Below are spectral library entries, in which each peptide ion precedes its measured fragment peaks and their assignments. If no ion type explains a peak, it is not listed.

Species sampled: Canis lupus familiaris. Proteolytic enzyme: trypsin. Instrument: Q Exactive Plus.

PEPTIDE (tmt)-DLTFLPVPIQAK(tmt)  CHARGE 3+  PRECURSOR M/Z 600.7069
{101.072, 8.3%} Imm-Q
{120.081, 25.0%} Imm-F
{169.134, 24.9%} internal PV-28
{183.149, 86.4%} internal LP-28
{197.128, 8.3%} internal PV
{211.144, 30.1%} internal LP
{230.170, 23.2%} cleaved tag
{242.150, 3.4%} internal IQ
{288.189, 4.4%} y3^2
{294.180, 1.2%} internal PVP
{339.202, 13.5%} internal PIQ
{344.730, 1.2%} y4^2
{345.198, 17.6%} b1
{376.276, 42.9%} y1
{384.744, 3.3%} y5-17^2
{393.257, 24.6%} y5^2
{410.242, 6.7%} internal PIQA
{430.286, 4.5%} a2
{447.313, 60.6%} y2
{458.281, 13.6%} b2
{531.335, 3.4%} a3
{541.319, 13.4%} b3-18
{557.361, 5.7%} y3-18
{558.345, 21.9%} y3-17
{559.331, 46.2%} b3
{575.372, 76.4%} y3
{678.403, 17.3%} a4
{688.458, 12.8%} y4
{706.397, 100.0%} b4
{768.485, 1.5%} y5-17
{785.508, 64.5%} y5
{791.484, 11.2%} a5
{801.472, 2.8%} b5-18
{819.481, 95.4%} b5
{884.577, 2.4%} y6
{916.535, 11.5%} b6
{981.632, 3.0%} y7
{987.603, 3.8%} a7
{1015.602, 16.6%} b7
Match confidence: very high

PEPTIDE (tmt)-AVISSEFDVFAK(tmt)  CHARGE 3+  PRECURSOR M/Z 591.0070
{102.055, 16.0%} Imm-E
{120.081, 100.0%} Imm-F
{199.071, 4.3%} internal SE-18
{201.123, 3.6%} internal IS
{217.082, 3.1%} internal SE
{230.170, 33.4%} cleaved tag
{263.102, 8.8%} internal FD
{273.212, 2.8%} a1
{301.207, 9.5%} b1
{372.282, 2.4%} a2
{376.276, 37.6%} y1
{400.275, 22.8%} b2
{447.313, 39.6%} y2
{513.358, 16.3%} b3
{582.377, 3.2%} b4-18
{594.381, 37.9%} y3
{600.391, 10.5%} b4
{669.413, 9.7%} b5-18
{687.424, 8.8%} b5
{693.452, 5.1%} y4
{788.466, 3.4%} a6
{798.455, 4.2%} b6-18
{808.476, 3.6%} y5
{816.467, 19.2%} b6
{1078.562, 19.3%} b8
Match confidence: very high

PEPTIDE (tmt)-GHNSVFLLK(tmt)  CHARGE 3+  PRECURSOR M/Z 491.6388
{110.071, 22.8%} Imm-H
{120.081, 97.2%} Imm-F
{212.629, 11.1%} b2^2
{219.149, 12.6%} internal VF-28
{230.170, 92.9%} cleaved tag
{233.164, 12.4%} internal FL-28
{247.143, 8.0%} internal VF
{261.160, 4.9%} internal FL
{269.650, 61.6%} b3^2
{287.192, 7.6%} b1
{304.160, 91.2%} b4-18^2
{313.166, 100.0%} b4^2
{353.695, 20.4%} b5-18^2
{362.700, 17.2%} b5^2
{376.275, 81.4%} y1
{396.256, 9.0%} a2
{424.250, 42.7%} b2
{436.234, 5.7%} b6^2
{489.360, 67.1%} y2
{538.293, 13.3%} b3
{597.330, 6.5%} a4
{602.444, 29.7%} y3
{607.310, 7.2%} b4-18
{625.324, 17.0%} b4
{696.399, 7.6%} a5
{724.393, 10.9%} b5
{749.511, 34.3%} y4
{871.454, 4.7%} b6
Match confidence: very high